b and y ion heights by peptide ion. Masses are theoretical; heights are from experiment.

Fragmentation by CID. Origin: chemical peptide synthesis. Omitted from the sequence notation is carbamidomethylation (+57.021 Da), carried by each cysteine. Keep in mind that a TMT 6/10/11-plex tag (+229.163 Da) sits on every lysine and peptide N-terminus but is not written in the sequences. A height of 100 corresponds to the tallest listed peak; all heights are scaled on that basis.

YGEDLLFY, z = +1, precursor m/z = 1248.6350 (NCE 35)
393.234 3 <b1>
450.255 2 <b2>
579.298 11 <b3>
694.325 89 <b4>
807.409 54 <b5>
920.493 100 <b6>
1067.561 94 <b7>

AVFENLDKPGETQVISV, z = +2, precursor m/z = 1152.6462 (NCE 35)
400.276 4 <b2>
547.344 3 <b3>
676.387 5 <b4>
688.403 6 <b8^2>
757.935 2 <y12^2>
765.440 3 <b10^2>
790.430 6 <b5>
829.961 14 <b11^2>
832.441 4 <y8>
879.478 4 <y14^2>
880.485 5 <b12^2>
903.514 10 <b6>
929.494 19 <y9>
944.514 36 <b13^2>
953.012 4 <y15^2>
994.049 85 <b14^2>
1018.541 57 <b7>
1050.591 100 <b15^2>
1094.107 22 <b16^2>
1286.752 41 <y10>
1375.799 28 <b8>
1401.779 7 <y11>
1514.863 3 <y12>
1628.906 6 <y13>
1658.915 5 <b11>
1757.948 2 <y14>
1759.963 2 <b12>
1888.022 1 <b13>
1905.017 3 <y15>

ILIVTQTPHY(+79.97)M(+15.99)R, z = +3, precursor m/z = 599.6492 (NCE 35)
322.154 1 <y2>
343.254 10 <b1>
351.625 26 <y4^2>
400.151 100 <y5^2>
450.675 19 <y6^2>
456.338 14 <b2>
514.705 5 <y7^2>
565.184 29 <y3>
569.422 62 <b3>
614.763 3 <y9^2>
616.882 7 <b9^2>
668.491 85 <b4>
671.305 4 <y10^2>
702.243 12 <y4>
727.847 10 <y11^2>
738.397 6 <b10^2>
769.539 28 <b5>
799.296 92 <y5>
811.914 18 <b11^2>
897.597 23 <b6>
900.343 17 <y6>
998.645 38 <b7>
1129.450 2 <y8>

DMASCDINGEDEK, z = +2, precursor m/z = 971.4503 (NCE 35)
345.197 24 <b1>
376.276 15 <y1>
476.238 18 <b2>
505.318 66 <y2>
547.275 19 <b3>
574.785 1 <y8^2>
620.345 17 <y3>
634.307 12 <b4>
749.388 5 <y4>
794.337 8 <b5>
799.355 1 <y12^2>
806.409 25 <y5>
909.364 100 <b6>
920.452 31 <y6>
1022.448 24 <b7>
1033.536 74 <y7>
1136.491 20 <b8>
1148.563 14 <y8>
1193.513 6 <b9>
1308.594 13 <y9>
1322.555 18 <b10>
1395.626 24 <y10>
1437.582 77 <b11>
1466.663 14 <y11>
1566.625 18 <b12>
1597.703 26 <y12>

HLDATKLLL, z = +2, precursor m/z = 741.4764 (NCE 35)
367.229 24 <b1>
480.313 12 <b2>
562.845 35 <b6^2>
595.340 59 <b3>
619.387 65 <b7^2>
666.377 6 <b4>
675.929 100 <b8^2>
715.528 6 <y4>
816.576 6 <y5>
887.613 53 <y6>
1002.640 18 <y7>
1115.724 18 <y8>

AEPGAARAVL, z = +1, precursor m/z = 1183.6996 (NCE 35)
430.250 6 <b2>
529.346 1 <y5>
584.324 2 <b4>
655.361 4 <b5>
726.398 4 <b6>
754.457 100 <y8>
882.500 11 <b7>
883.500 3 <y9>
953.537 6 <b8>
1052.605 12 <b9>

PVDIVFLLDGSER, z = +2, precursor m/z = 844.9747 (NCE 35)
338.667 1 <y6^2>
426.291 11 <b2>
448.215 96 <y4>
541.318 100 <b3>
563.242 6 <y5>
654.402 22 <b4>
676.326 6 <y6>
753.471 32 <b5>
789.410 9 <y7>
900.539 27 <b6>
936.479 19 <y8>
1013.623 25 <b7>
1035.547 19 <y9>
1126.707 14 <b8>
1148.631 86 <y10>
1241.734 78 <b9>
1263.658 16 <y11>
1298.756 2 <b10>
1362.726 4 <y12>
1385.788 1 <b11>
1514.830 8 <b12>

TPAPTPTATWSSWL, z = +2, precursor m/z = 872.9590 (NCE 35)
318.181 16 <y2>
331.218 35 <b1>
405.213 8 <y3>
428.271 3 <b2>
492.245 14 <y4>
499.308 57 <b3>
596.361 5 <b4>
678.325 32 <y5>
697.408 100 <b5>
779.372 27 <y6>
850.409 22 <y7>
895.509 16 <b7>
966.546 54 <b8>
1048.510 68 <y9>
1067.593 43 <b9>
1246.610 41 <y11>
1253.673 46 <b10>
1340.705 16 <b11>
1414.700 43 <y13>
1427.737 22 <b12>

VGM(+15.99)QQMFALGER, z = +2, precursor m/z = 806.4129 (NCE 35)
329.239 87 <b1>
361.183 40 <y3>
386.260 47 <b2>
474.267 27 <y4>
476.239 20 <y8^2>
533.295 33 <b3>
545.304 60 <y5>
613.786 13 <y10^2>
661.354 20 <b4>
692.373 67 <y6>
789.413 27 <b5>
823.413 40 <y7>
920.453 67 <b6>
951.472 33 <y8>
1067.521 60 <b7>
1079.530 47 <y9>
1138.559 53 <b8>
1226.566 7 <y10>
1251.643 53 <b9>
1283.587 100 <y11>
1308.664 13 <b10>
1437.707 73 <b11>